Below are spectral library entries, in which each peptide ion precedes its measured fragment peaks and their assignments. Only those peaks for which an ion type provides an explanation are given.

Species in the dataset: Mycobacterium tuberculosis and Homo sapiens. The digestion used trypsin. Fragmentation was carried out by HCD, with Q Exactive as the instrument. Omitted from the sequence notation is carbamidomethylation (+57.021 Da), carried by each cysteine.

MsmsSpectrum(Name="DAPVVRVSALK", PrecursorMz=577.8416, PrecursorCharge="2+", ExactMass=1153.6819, m_z=[129.102, 130.086, 147.113, 159.076, 187.071, 258.144, 260.196, 284.124, 331.233, 418.265, 484.810, 517.334, 968.614], relInt=[60, 37, 68, 100, 69, 19, 23, 42, 17, 50, 71, 47, 28], ion=["y1-H2O", "y1-NH3", "y1", "a2", "b2", "int(VSA)", "y2", "b3", "y3", "y4", "y9²⁺", "y5", "y9"])
How sure: 90%